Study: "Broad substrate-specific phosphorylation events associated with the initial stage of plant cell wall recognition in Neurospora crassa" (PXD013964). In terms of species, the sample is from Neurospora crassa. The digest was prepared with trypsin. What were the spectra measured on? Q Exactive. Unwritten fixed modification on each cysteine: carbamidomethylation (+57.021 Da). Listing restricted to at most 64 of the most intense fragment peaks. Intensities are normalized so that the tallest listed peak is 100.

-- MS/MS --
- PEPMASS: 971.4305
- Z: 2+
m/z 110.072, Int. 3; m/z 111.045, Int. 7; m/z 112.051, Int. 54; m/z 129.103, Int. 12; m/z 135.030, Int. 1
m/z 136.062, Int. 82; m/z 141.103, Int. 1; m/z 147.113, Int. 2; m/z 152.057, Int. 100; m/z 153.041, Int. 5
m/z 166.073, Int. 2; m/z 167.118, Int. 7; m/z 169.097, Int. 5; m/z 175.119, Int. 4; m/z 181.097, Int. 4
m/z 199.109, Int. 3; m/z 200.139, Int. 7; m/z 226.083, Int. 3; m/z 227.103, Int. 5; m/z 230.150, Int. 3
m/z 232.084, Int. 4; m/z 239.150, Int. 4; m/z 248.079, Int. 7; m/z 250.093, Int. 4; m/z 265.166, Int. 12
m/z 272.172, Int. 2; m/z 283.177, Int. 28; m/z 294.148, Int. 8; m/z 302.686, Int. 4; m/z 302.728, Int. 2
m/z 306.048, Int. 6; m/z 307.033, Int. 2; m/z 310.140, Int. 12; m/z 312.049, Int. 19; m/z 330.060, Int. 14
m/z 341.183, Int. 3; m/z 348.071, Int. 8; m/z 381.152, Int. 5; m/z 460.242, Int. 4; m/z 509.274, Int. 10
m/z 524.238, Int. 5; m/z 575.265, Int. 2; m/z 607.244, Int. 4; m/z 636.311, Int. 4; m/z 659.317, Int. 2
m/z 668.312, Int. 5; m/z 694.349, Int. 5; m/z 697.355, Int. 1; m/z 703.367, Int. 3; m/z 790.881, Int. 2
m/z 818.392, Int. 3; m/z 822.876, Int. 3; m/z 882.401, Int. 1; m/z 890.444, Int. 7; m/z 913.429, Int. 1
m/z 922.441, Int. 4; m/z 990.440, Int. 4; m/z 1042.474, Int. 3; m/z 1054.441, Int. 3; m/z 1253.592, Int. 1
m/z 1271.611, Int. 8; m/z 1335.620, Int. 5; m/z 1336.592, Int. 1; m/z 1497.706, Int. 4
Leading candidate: KAT[+79.9663]PEPAIGDDKDTEM[+15.9949]K (99%)
Monoisotopic mass: 1940.8438 Da | Bond coverage: 8 of 16 | From protein: RanBD1 domain-containing protein (NCU16888, V5IPH6)
Assigned peaks: {"283.177": "b3-H3PO4", "129.103": "y1-H2O", "509.274": "b5-H3PO4", "1271.611": "y12-CH4SO", "294.148": "y2", "200.139": "b2", "668.312": "y12 2+", "381.152": "b3", "1335.620": "y12", "524.238": "y4", "636.311": "y12-CH4SO 2+", "460.242": "y4-CH4SO", "990.440": "y9-CH4SO", "922.441": "precursor-H3PO4 2+", "607.244": "b5", "1497.706": "y14-CH4SO", "230.150": "y2-CH4SO", "703.367": "y6-CH4SO", "1054.441": "y9", "818.392": "y7-CH4SO", "822.876": "y15-H3PO4 2+", "1042.474": "b10-H2O", "147.113": "y1", "575.265": "y10-H2O 2+", "882.401": "y7"}